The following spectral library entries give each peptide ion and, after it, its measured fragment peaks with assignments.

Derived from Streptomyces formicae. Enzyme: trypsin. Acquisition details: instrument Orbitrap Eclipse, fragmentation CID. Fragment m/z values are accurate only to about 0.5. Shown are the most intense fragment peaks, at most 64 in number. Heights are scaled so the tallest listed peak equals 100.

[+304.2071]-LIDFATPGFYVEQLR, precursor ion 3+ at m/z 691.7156
274.0  5 | 397.2  6 | 416.2  5 [y3] | 432.7  19 [b5^2+] | 433.2  6
433.7  3 | 446.2  5 | 460.8  3 | 469.4  3 | 483.3  29 [b6^2+]
483.8  20 | 484.4  4 | 520.3  6 | 522.8  18 [b7-H2O^2+] | 523.3  17
544.4  4 | 545.3  15 [y4] | 546.3  5 [y4 iso1] | 554.8  68 [y9^2+] | 555.4  100
556.3  3 | 570.4  7 | 571.3  17 | 577.8  5 | 605.2  9 [y10^2+]
605.8  6 | 624.8  3 | 625.4  5 | 631.8  4 | 633.7  6
634.5  16 | 644.4  6 [y5] | 646.4  15 [b3] | 647.4  8 [b3 iso1] | 666.4  3
671.3  3 | 674.2  3 | 680.2  23 | 705.9  5 | 706.4  4
715.3  5 [b10^2+] | 715.9  4 | 765.3  5 | 793.4  7 [b4] | 794.4  5
807.5  9 [y6] | 808.5  9 | 821.4  4 | 864.5  13 [b5] | 865.4  9 [b5 iso1]
950.4  12 [b14^2+] | 950.9  6 | 951.3  3 | 954.6  3 [y7] | 955.4  4
965.5  52 [b6] | 966.5  46 | 967.5  7 | 1011.5  13 [y8] | 1012.5  12
1013.5  4 | 1108.6  29 [y9] | 1109.6  37 | 1110.5  9
Chance of being right: 0.99

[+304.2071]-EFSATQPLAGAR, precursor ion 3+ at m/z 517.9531
230.1  5 | 292.6  21 [y6^2+] | 293.1  5 | 303.1  6 [y3] | 347.6  2
356.7  3 [y7^2+] | 361.2  7 | 370.1  3 | 374.2  6 [y4] | 398.7  3
406.7  4 | 407.2  8 [y8^2+] | 407.8  2 | 411.7  33 | 412.2  9
420.2  6 | 420.7  35 [b5^2+] | 421.2  7 | 429.3  2 | 434.2  2 [b1]
451.3  2 | 452.2  2 | 461.2  2 | 461.7  2 | 466.8  2
475.7  43 [b6-H2O^2+] | 476.3  6 | 482.6  2 | 484.7  21 [b6^2+] | 485.2  7
485.7  2 | 487.3  5 [y5] | 493.4  100 | 493.8  77 | 497.3  3
497.7  3 | 500.2  3 | 503.7  2 | 504.3  2 | 505.7  3
506.3  23 | 506.7  8 | 508.7  6 | 509.2  2 | 512.1  22 [precursor-H2O^3+]
533.3  2 | 581.2  3 | 584.4  94 [y6] | 585.3  19 [y6 iso1] | 589.7  2 [b8^2+]
625.4  6 [b9^2+] | 625.9  3 | 668.4  5 [b3] | 689.4  3 [b11^2+] | 697.9  2
698.5  2 | 699.1  5 | 712.4  8 [y7] | 739.4  24 [b4] | 740.4  4 [b4 iso1]
813.5  2 [y8] | 840.4  2 [b5] | 968.5  10 [b6] | 969.4  2 [b6 iso1]
Chance of being right: 0.99

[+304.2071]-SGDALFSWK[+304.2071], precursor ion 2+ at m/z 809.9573
392.3  8 [b1] | 451.3  71 [y1] | 452.3  9 [y1 iso1] | 522.3  32 | 564.2  73 [b3]
581.3  7 | 614.4  11 [y8^2+] | 620.4  9 [y2-NH3] | 635.3  15 [b4] | 637.4  27 [y2]
681.4  16 | 695.4  7 | 708.4  23 | 709.4  15 | 724.4  56 [y3]
725.3  6 [y3 iso1] | 734.8  7 | 735.3  14 | 736.3  8 | 748.4  37 [b5]
749.3  8 [b5 iso1] | 749.9  6 | 753.1  6 | 757.6  6 | 770.1  6
774.9  6 | 791.7  6 | 795.0  13 | 798.0  9 | 800.9  26 [precursor-H2O^2+]
851.2  7 | 851.5  15 | 871.5  49 [y4] | 872.4  6 [y4 iso1] | 895.4  50 [b6]
952.8  6 | 953.5  19 | 953.9  14 | 958.5  7 | 959.4  7
964.4  13 | 982.5  21 [b7] | 984.5  15 [y5] | 988.9  29 | 989.3  7
989.8  12 | 1055.6  78 [y6] | 1056.7  10 [y6 iso1] | 1140.5  7 [a8] | 1150.5  18 [b8-H2O]
1168.5  15 [b8] | 1170.5  9 [y7] | 1227.6  14 [y8] | 1389.7  17 | 1443.7  8
1457.7  21 | 1458.7  49 | 1459.8  12 | 1460.7  33 | 1461.7  100
1462.7  44 | 1463.7  44 | 1464.7  39 | 1465.6  8
Chance of being right: 0.99

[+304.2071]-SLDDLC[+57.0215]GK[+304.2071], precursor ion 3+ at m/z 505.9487
334.6  60 [y3^2+] | 335.2  13 | 388.2  3 | 391.3  4 | 395.2  3
410.7  3 | 413.3  3 | 415.8  3 | 418.2  3 | 419.2  3
424.1  3 | 424.7  60 [b5^2+] | 425.3  10 | 426.2  5 | 432.3  6
432.9  52 | 433.8  4 | 445.9  4 | 448.8  13 [y5^2+] | 449.3  3
450.2  4 | 451.2  10 [y1] | 452.7  3 | 453.3  5 | 459.2  8
459.8  3 | 461.3  4 | 469.5  5 | 470.0  3 | 470.9  41
473.1  3 | 474.7  4 | 475.2  6 | 476.4  3 | 479.5  100
480.3  4 | 483.6  3 | 484.1  3 | 487.7  10 | 488.3  4
488.7  4 | 489.3  6 | 491.2  4 | 491.7  3 | 493.1  5
495.0  4 | 495.7  14 [b6-H2O^2+] | 496.7  12 | 497.5  54 | 498.1  9
499.8  3 | 533.2  4 | 600.7  3 | 603.2  7 | 668.3  16 [y3]
669.4  3 [y3 iso1] | 680.8  3 | 735.4  19 [b4] | 736.5  4 [b4 iso1] | 848.5  41 [b5]
849.4  15 [b5 iso1] | 853.4  3 | 854.4  3 | 856.5  3
Chance of being right: 0.90